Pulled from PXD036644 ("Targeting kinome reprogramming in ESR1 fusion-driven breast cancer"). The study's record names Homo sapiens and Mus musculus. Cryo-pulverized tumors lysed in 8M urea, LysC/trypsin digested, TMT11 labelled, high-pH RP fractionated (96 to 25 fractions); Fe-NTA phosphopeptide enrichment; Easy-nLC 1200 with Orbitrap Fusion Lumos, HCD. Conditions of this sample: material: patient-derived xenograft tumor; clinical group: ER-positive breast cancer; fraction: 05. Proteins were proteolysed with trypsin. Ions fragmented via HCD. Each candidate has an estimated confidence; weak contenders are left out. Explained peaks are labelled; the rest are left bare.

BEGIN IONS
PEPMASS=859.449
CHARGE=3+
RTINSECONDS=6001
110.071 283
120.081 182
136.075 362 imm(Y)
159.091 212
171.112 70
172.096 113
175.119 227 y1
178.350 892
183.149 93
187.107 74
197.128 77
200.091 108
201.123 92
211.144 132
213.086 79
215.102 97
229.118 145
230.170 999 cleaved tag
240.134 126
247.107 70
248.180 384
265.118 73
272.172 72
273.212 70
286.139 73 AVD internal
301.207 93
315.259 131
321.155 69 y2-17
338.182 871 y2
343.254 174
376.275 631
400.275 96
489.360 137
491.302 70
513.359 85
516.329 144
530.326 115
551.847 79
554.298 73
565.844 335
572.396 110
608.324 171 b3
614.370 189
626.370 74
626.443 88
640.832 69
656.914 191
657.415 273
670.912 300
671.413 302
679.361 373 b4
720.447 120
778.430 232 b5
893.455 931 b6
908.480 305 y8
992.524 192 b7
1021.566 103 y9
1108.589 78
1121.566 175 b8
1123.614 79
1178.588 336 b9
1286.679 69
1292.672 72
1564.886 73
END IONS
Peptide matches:
#1 [TMT6plex]-TYNAVDVEGLYTLGTVVVDYR (99%)
Monoisotopic mass: 2575.3373 Da
Share of listed intensity explained: 41%
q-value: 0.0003
Order taken from the database: T1-N3, L10-T12, G14-D19